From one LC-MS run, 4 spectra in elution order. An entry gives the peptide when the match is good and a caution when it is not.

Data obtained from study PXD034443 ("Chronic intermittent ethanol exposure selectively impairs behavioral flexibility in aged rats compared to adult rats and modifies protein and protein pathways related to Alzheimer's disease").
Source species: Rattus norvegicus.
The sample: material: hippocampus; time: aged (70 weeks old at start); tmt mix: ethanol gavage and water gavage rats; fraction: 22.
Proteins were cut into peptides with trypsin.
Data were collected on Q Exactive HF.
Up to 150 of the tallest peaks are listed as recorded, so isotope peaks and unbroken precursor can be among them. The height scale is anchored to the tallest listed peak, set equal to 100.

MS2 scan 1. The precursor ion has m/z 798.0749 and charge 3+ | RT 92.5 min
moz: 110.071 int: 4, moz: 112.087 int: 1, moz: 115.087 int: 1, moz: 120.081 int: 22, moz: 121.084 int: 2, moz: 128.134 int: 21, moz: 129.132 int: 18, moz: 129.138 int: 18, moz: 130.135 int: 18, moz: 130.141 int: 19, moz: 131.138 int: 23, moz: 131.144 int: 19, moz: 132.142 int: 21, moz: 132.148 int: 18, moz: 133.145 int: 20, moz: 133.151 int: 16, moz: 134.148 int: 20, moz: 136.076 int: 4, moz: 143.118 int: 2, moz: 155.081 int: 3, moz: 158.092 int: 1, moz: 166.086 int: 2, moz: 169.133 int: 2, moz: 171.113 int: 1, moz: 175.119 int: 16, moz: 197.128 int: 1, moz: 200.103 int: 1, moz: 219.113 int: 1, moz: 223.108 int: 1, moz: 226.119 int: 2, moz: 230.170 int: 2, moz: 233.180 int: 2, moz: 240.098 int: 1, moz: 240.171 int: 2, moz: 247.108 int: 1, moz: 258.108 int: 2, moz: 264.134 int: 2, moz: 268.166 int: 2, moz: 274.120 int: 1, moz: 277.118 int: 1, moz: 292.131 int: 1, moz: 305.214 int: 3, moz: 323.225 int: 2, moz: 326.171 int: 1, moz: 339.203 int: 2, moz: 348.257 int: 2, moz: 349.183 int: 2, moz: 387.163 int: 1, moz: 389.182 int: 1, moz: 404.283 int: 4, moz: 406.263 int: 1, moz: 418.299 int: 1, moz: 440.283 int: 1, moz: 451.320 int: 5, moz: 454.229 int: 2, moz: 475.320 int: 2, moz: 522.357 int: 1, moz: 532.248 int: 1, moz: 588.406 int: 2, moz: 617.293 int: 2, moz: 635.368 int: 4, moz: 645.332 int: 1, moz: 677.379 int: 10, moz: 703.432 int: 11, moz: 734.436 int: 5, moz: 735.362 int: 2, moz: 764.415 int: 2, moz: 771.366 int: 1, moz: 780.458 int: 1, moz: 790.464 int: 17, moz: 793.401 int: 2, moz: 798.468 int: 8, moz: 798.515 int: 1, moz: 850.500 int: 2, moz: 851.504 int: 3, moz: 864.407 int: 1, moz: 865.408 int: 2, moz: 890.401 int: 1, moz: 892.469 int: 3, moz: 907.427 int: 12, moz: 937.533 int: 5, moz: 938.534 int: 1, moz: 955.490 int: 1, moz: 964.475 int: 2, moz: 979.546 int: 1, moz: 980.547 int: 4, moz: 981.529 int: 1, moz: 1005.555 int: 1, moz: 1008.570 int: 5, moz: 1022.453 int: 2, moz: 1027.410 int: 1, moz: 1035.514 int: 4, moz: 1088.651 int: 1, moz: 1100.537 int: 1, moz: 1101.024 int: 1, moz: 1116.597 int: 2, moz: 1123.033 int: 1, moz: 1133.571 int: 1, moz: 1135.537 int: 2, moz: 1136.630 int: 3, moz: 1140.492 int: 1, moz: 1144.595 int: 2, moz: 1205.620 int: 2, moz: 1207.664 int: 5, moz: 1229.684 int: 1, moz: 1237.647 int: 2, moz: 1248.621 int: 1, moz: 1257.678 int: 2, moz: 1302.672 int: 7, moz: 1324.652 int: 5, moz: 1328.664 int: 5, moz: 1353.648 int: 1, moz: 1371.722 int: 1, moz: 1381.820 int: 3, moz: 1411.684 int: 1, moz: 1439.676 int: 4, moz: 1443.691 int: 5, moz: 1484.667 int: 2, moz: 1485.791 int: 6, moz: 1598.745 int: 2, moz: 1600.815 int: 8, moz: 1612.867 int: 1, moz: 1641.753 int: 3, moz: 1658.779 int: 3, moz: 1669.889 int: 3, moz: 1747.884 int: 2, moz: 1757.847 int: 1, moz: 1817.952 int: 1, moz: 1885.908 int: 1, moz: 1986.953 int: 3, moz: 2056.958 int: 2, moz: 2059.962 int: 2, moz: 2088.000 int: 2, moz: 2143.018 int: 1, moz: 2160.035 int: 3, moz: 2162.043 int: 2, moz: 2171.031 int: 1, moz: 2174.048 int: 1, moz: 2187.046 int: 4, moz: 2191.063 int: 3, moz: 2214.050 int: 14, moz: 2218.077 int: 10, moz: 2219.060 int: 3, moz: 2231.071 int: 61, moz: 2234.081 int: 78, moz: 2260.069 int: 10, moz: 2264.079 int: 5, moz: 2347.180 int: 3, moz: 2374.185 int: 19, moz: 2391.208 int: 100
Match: unassigned

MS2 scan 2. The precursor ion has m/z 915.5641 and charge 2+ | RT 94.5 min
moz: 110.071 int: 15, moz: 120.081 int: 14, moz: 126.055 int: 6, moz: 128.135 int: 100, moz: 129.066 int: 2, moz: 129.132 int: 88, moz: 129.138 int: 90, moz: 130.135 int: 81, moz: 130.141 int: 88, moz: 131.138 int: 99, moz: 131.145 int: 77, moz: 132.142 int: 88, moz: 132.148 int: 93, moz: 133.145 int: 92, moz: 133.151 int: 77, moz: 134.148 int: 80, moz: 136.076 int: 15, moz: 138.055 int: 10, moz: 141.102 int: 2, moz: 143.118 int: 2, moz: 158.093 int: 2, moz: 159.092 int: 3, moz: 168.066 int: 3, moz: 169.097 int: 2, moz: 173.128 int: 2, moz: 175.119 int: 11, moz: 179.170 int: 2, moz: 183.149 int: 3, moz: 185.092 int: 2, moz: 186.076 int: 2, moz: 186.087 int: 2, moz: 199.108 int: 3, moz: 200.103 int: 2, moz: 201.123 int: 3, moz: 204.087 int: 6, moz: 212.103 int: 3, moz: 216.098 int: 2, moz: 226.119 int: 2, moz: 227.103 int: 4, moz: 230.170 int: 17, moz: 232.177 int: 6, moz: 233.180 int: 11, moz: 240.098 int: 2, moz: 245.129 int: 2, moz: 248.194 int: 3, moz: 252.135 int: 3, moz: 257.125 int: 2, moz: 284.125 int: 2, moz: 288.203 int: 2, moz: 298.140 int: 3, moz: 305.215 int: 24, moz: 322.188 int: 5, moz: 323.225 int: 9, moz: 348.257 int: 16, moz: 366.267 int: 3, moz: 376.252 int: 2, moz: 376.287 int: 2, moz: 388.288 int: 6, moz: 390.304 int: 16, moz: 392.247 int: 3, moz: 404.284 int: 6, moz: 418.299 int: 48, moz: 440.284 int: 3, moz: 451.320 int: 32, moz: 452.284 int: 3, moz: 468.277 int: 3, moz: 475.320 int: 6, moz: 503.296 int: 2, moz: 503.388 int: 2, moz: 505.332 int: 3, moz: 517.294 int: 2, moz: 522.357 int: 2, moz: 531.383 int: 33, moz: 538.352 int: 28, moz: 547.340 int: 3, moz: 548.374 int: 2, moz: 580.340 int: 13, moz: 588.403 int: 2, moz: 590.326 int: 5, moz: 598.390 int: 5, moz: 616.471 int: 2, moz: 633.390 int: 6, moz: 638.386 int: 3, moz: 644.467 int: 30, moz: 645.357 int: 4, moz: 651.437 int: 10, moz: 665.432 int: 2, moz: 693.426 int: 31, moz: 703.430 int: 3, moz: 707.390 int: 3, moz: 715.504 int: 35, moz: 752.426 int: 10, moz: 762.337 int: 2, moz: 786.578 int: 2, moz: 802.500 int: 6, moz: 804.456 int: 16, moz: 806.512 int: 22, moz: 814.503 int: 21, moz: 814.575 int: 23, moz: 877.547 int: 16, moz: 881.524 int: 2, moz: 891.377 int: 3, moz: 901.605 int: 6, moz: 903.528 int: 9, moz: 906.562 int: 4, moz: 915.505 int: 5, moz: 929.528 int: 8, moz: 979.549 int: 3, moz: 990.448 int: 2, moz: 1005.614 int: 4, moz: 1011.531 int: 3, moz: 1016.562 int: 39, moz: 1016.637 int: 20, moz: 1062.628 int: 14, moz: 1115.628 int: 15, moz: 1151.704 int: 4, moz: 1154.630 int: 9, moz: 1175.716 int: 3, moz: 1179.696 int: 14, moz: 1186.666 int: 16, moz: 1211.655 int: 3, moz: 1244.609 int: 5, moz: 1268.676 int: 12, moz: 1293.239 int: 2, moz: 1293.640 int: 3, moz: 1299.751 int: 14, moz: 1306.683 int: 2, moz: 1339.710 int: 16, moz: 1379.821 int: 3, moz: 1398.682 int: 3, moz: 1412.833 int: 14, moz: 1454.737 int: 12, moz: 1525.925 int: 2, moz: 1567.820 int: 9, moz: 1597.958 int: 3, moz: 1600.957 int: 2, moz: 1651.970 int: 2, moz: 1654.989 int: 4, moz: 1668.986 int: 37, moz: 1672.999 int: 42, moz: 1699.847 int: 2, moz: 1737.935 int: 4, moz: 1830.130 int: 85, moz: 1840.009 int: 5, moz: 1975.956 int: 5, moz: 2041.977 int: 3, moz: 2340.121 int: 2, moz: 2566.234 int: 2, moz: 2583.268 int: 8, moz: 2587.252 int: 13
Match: [TMTpro]-IILAVSDYISK[TMTpro]
ID confidence: very strong, 99%
Modified residues: a TMTpro tag on the N-terminus and a TMTpro tag on K11
Cleavage: one end was not made by the enzyme
Peak labels: 451.320 -> y1 +K[TMTpro], 538.352 -> y2 +S, 651.437 -> y3 +I, 814.503 -> y4 +Y, 929.528 -> y5 +D, 1016.562 -> y6 +S, 1115.628 -> y7 +V, 1186.666 -> y8 +A, 1299.751 -> y9 +L, 1412.833 -> y10 +I, 418.299 -> b1 +[TMTpro]-I, 531.383 -> b2 +I, 644.467 -> b3 +L, 715.504 -> b4 +A, 814.575 -> b5 +V, 901.605 -> b6 +S, 1016.637 -> b7 +D, 1179.696 -> b8 +Y, 1379.821 -> b10 +IS, 390.304 -> a1, 503.388 -> a2, 616.471 -> a3, 786.578 -> a5, 1151.704 -> a8, 906.562 -> precursor-18^2, 1830.130 -> precursor, 136.076 -> immonium Y, 305.215 -> tag ion, 128.135 -> reporter ion, 129.132 -> reporter ion, 129.138 -> reporter ion, 130.135 -> reporter ion, 130.141 -> reporter ion, 131.138 -> reporter ion, 131.145 -> reporter ion, 132.142 -> reporter ion, 132.148 -> reporter ion, 133.145 -> reporter ion, 133.151 -> reporter ion, 134.148 -> reporter ion

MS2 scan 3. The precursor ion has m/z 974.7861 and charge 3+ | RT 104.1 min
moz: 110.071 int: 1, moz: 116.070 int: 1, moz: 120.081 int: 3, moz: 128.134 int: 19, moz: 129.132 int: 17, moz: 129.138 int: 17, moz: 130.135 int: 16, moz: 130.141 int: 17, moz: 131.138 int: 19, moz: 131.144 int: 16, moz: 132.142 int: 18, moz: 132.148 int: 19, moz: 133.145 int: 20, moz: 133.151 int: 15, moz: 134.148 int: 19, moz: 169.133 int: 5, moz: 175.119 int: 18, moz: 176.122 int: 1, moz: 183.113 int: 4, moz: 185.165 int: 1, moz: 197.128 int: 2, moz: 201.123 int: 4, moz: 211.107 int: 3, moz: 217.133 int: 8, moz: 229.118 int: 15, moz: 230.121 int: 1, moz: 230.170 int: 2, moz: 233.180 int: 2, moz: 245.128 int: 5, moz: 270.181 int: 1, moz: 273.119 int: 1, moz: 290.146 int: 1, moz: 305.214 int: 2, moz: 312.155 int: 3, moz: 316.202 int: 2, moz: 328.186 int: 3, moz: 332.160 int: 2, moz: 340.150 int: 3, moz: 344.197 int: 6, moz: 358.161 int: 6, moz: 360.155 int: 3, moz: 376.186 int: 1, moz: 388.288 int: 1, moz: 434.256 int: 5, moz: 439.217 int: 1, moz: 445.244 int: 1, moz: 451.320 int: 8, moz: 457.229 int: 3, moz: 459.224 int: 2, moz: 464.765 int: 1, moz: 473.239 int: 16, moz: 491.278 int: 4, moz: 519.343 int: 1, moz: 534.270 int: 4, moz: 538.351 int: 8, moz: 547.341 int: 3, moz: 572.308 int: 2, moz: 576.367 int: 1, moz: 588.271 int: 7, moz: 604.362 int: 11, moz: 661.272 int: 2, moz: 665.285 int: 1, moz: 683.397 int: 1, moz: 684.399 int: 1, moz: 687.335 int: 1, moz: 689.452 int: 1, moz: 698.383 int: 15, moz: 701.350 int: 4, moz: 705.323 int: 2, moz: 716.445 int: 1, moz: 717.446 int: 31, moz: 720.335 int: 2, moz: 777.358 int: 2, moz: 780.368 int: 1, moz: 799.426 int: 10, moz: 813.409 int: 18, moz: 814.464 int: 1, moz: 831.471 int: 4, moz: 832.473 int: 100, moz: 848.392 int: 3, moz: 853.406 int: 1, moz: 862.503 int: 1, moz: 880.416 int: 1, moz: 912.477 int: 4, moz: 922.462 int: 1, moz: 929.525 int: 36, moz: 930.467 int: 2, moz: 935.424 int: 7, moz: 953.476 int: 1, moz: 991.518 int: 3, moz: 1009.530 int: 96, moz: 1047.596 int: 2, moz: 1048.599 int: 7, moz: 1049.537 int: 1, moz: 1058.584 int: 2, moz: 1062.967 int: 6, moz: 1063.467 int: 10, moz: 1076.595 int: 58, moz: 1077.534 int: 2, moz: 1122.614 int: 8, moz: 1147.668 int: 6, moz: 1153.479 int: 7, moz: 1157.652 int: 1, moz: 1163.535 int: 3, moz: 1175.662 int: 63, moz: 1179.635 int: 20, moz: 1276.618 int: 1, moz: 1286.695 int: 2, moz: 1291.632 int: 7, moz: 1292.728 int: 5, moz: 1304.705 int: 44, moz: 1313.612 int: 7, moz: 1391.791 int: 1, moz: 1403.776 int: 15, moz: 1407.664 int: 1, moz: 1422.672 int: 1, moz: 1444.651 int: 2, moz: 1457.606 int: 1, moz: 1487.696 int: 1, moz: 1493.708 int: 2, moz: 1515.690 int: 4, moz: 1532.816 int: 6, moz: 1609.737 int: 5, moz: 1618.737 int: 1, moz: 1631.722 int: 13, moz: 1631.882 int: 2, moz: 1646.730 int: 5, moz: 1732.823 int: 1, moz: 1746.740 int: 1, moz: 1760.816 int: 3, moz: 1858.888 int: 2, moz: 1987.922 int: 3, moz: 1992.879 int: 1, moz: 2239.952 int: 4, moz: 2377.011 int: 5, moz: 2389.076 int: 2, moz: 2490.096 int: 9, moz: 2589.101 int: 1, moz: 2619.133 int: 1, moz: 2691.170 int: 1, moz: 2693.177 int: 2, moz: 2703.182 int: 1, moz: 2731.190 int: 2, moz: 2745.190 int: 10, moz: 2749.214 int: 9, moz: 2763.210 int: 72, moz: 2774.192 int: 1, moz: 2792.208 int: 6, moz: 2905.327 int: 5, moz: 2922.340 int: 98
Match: [TMTpro]-ELHDMFVDMAMLVESQGEMIDR with a sodium ion in place of a proton (+21.982 Da); the site is not settled
ID confidence: weak, 40%
Runners-up: something else (weak, 60%)
Peak labels: 175.119 -> y1 +R, 290.146 -> y2 +D, 534.270 -> y4 +MI, 332.160 -> y5^2 +E, 720.335 -> y6 +G, 848.392 -> y7 +Q, 935.424 -> y8 +S, 1163.535 -> y10 +VE, 1276.618 -> y11 +L, 1407.664 -> y12 +M, 1609.737 -> y14 +MA, 1746.740 -> y15 +D[Cation:Na], 1992.879 -> y17 +FV, 434.256 -> b1 +[TMTpro]-E, 547.341 -> b2 +L, 684.399 -> b3 +H, 799.426 -> b4 +D, 930.467 -> b5 +M, 1077.534 -> b6 +F, 1313.612 -> b8 +VD[Cation:Na], 1444.651 -> b9 +M, 1515.690 -> b10 +A, 1646.730 -> b11 +M, 880.416 -> b12^2 +L, 1858.888 -> b13 +V, 1987.922 -> b14 +E, 2389.076 -> b18, 273.119 -> y2-17, 2731.190 -> b21-17, 519.343 -> a2, 1049.537 -> a6, 1487.696 -> a10, 1618.737 -> a11, 2922.340 -> precursor, 110.071 -> immonium H, 120.081 -> immonium F, 305.214 -> tag ion, 128.134 -> reporter ion, 129.132 -> reporter ion, 129.138 -> reporter ion, 130.135 -> reporter ion, 130.141 -> reporter ion, 131.138 -> reporter ion, 131.144 -> reporter ion, 132.142 -> reporter ion, 132.148 -> reporter ion, 133.145 -> reporter ion, 133.151 -> reporter ion, 134.148 -> reporter ion, 176.122 -> y1 13C

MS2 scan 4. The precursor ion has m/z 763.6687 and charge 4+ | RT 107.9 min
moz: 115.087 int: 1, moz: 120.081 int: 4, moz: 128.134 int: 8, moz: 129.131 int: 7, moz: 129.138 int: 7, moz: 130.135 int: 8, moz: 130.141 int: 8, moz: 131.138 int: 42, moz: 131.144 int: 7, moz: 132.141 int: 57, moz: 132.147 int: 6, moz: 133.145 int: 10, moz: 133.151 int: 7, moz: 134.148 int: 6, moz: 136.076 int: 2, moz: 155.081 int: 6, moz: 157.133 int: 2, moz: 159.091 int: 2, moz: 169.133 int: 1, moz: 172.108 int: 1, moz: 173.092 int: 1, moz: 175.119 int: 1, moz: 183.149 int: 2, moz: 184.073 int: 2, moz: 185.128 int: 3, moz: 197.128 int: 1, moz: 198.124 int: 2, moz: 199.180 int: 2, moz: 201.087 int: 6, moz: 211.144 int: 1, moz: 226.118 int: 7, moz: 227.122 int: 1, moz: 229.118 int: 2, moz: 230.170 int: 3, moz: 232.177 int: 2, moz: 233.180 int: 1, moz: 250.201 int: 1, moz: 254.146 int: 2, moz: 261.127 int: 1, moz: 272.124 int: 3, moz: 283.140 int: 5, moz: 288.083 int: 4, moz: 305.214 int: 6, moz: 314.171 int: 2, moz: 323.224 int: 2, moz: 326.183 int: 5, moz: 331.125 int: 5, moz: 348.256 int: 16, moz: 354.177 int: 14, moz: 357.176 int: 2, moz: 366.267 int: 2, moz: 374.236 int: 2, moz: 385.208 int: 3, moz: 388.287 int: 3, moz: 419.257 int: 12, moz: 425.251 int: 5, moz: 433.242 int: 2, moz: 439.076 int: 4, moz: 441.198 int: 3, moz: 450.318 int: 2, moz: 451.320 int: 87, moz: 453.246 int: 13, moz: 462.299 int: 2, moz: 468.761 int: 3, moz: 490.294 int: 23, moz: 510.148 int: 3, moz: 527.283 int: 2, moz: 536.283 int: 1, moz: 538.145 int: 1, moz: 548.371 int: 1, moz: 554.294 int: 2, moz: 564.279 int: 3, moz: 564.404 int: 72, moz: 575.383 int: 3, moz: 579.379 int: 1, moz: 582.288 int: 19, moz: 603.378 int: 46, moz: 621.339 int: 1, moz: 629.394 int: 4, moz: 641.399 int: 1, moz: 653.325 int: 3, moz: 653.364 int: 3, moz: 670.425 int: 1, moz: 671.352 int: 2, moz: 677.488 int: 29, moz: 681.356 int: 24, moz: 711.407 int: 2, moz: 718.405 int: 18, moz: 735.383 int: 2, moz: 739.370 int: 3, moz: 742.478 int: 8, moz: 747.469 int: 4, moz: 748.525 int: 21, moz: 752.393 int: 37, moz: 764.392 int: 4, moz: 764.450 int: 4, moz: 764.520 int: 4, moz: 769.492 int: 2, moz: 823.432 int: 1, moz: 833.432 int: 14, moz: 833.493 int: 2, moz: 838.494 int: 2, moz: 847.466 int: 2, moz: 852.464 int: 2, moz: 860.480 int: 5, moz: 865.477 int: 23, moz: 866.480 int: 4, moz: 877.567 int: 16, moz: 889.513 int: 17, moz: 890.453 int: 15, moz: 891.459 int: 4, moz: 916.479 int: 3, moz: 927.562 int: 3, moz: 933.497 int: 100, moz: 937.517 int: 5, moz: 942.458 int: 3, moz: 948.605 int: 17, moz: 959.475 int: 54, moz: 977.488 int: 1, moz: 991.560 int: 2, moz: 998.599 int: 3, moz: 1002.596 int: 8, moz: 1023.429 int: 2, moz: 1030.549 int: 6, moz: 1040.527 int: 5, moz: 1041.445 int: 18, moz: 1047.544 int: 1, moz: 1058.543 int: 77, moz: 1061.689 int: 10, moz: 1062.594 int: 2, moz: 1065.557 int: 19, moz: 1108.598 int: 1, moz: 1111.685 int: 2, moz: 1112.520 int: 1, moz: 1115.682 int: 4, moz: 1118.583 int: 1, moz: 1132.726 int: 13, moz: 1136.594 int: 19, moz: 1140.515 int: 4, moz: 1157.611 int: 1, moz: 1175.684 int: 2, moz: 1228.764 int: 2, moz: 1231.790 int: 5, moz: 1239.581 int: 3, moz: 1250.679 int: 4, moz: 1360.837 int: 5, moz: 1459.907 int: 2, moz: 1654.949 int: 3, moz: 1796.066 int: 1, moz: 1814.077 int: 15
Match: [TMTpro]-NAIDDGC[Trioxidation]VVPGAGAVEVALAEALIK[TMTpro]
ID confidence: strong, 90%
Modified residues: a TMTpro tag on the N-terminus, trioxidation on C7 and a TMTpro tag on K25
Peak labels: 451.320 -> y1 +K[TMTpro], 564.404 -> y2 +I, 677.488 -> y3 +L, 748.525 -> y4 +A, 877.567 -> y5 +E, 948.605 -> y6 +A, 1061.689 -> y7 +L, 1132.726 -> y8 +A, 1231.790 -> y9 +V, 1360.837 -> y10 +E, 1459.907 -> y11 +V, 419.257 -> b1 +[TMTpro]-N, 490.294 -> b2 +A, 603.378 -> b3 +I, 718.405 -> b4 +D, 833.432 -> b5 +D, 890.453 -> b6 +G, 1041.445 -> b7 +C[Trioxidation], 1140.515 -> b8 +V, 1239.581 -> b9 +V, 1023.429 -> b7-18, 462.299 -> a2, 575.383 -> a3, 1112.520 -> a8, 155.081 -> int. PG, 157.133 -> int. AI-28, 169.133 -> int. VP-28, 173.092 -> int. AE-28, 185.128 -> int. AI, 197.128 -> int. VP, 201.087 -> int. AE, 226.118 -> int. PGA, 229.118 -> int. ID, 272.124 -> int. AEA, 283.140 -> int. PGAG, 288.083 -> int. DDG, 314.171 -> int. LAE, 354.177 -> int. PGAGA, 357.176 -> int. GAVE, 385.208 -> int. ALAE, 439.076 -> int. DDGC[Trioxidation], 453.246 -> int. PGAGAV, 305.214 -> tag ion, 128.134 -> reporter ion, 129.131 -> reporter ion, 129.138 -> reporter ion, 130.135 -> reporter ion, 130.141 -> reporter ion, 131.138 -> reporter ion, 131.144 -> reporter ion, 132.141 -> reporter ion, 132.147 -> reporter ion, 133.145 -> reporter ion, 133.151 -> reporter ion, 134.148 -> reporter ion, 227.122 -> int. PGA 13C, 891.459 -> b6 13C